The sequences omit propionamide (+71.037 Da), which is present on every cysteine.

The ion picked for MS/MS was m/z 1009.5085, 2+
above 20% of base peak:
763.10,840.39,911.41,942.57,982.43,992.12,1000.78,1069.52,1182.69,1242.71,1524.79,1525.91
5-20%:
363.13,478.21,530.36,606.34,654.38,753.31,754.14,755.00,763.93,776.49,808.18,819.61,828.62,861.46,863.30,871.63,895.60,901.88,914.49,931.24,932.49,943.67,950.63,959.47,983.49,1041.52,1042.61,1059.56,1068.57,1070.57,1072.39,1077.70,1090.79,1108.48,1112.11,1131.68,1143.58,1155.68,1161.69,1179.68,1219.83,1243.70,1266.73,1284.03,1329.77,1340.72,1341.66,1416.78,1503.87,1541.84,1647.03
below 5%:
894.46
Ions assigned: {"b3": 363.13, "y6": 530.36, "y17 2+": 763.10, "b8": 776.49, "y18 2+": 828.62, "b9": 863.30, "y9": 871.63, "y10": 942.57, "y10 M+1": 943.67, "b10-H2O": 959.47, "precursor-H2O 2+": 1000.78, "y11": 1041.52, "b11-NH3": 1059.56, "y12": 1155.68, "y13": 1242.71, "y13 M+1": 1243.70, "y17": 1524.79, "y17 M+1": 1525.91, "b16-H2O": 1541.84}
Candidate peptides:
  QSFMPGGASNVANNLAALGAK, 90%
Molecular formula: C86H140N26O28S | Error: -1.3 ppm | Matched intensity: 40% | Bonds covered: 8 of 20 | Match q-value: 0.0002 | Neutral mass: 2017.002 Da | Stretches of unproven order: Q1-F3, P5-A8, N13-L15, A16-K21

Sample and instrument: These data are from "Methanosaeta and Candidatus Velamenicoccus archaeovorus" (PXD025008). Sample details: run type: fraction series; organism: Methanosaeta and Candidatus Velamenicoccus archaeovorus (enrichment culture); material: cells; medium: methanogenic medium with limonene as carbon source; extract: 10 000 S pellet (10kS cells); fraction: gel slice 04. Digestion was done with trypsin. Fragmentation by CID; spectra measured on LTQ Orbitrap Velos. Fragments were measured at unit resolution, so match them within 0.5 m/z.